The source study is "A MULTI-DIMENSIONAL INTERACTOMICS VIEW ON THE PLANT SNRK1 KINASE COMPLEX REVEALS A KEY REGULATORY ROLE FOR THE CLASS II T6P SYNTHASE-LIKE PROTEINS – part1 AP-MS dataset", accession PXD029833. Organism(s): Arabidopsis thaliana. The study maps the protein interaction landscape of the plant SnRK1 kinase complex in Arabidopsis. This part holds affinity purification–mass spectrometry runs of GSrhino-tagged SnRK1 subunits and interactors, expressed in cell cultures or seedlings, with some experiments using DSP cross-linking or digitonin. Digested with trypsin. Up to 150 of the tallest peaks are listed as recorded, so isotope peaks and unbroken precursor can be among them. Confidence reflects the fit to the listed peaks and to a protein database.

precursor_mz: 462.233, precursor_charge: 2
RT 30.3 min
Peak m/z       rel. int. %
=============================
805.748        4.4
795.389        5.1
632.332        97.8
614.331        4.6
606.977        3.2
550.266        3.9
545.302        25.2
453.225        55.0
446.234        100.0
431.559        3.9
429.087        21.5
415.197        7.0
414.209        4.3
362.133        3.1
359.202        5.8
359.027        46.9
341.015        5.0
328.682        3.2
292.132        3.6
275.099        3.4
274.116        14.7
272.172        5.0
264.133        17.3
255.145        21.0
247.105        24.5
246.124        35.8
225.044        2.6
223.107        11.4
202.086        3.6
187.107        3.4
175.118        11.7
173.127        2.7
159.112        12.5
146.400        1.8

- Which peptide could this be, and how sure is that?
  QYSVSSPR (99%)

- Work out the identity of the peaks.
  175.118 = y1 +R | 272.172 = y2 +P | 359.202 = y3 +S | 446.234 = y4 +S | 545.302 = y5 +V | 632.332 = y6 +S | 795.389 = y7 +Y | 292.132 = b2 +QY | 255.145 = y2-NH3 | 614.331 = y6-H2O | 274.116 = b2-H2O | 275.099 = b2-NH3 | 362.133 = b3-NH3 | 264.133 = a2 | 453.225 = p-H2O++ | 159.112 = int. SV-CO | 187.107 = int. SV